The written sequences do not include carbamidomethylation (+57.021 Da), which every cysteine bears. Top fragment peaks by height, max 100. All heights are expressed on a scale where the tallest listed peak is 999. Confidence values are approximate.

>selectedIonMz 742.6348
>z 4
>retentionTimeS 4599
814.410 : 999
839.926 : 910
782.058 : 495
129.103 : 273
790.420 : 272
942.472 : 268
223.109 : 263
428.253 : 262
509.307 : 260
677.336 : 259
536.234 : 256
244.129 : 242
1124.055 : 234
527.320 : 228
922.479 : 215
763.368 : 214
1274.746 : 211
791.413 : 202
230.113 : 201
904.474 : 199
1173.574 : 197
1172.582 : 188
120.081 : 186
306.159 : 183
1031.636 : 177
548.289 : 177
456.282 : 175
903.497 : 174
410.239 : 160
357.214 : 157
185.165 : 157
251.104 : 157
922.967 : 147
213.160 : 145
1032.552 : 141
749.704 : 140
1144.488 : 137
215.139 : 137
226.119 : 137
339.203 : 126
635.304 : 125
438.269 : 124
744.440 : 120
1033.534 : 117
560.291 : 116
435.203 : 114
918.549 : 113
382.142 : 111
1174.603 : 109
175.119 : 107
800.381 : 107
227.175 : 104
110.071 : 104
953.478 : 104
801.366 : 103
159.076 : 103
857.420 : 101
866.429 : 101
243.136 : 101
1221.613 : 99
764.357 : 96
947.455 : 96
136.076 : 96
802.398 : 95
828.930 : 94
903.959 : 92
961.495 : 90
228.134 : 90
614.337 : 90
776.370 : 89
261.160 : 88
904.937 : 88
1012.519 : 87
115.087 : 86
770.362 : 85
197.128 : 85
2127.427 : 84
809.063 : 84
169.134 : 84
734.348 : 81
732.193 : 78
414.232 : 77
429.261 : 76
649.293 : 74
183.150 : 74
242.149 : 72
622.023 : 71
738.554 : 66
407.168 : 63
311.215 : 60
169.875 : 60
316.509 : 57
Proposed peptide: AATLAVPPPEDVQPSAQQLELLELEMR + a sodium ion in place of a proton (+21.982 Da) (site open)
Estimated confidence: high, 90%
Next best: none close
Protein's organism: Homo sapiens
Neutral mass: 2966.510 Da
Labelled peaks:
m/z 175.12: y1 +R
m/z 306.16: y2 +M
m/z 435.20: y3 +E
m/z 548.29: y4 +L
m/z 677.34: y5 +E
m/z 790.42: y6 +L
m/z 903.50: y7 +L
m/z 839.93: y14(2+)
m/z 903.96: y15(2+) +Q
m/z 1124.06: y19(2+)
m/z 1172.58: y20(2+) +P
m/z 244.13: b3 +AAT
m/z 357.21: b4 +L
m/z 428.25: b5 +A
m/z 527.32: b6 +V
m/z 226.12: b3-H2O
m/z 339.20: b4-H2O
m/z 410.24: b5-H2O
m/z 509.31: b6-H2O
m/z 115.09: a2
m/z 536.23: PPPED internal
m/z 635.30: PPPEDV internal

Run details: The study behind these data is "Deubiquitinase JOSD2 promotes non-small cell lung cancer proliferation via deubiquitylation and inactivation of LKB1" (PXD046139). The sample comes from Homo sapiens. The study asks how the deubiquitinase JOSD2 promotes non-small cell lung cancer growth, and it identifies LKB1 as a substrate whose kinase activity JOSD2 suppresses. Recorded for this sample: material: cell lysate affinity pull-down. The proteins were cleaved with trypsin. Fragmentation was carried out by HCD, with Q Exactive Plus as the instrument.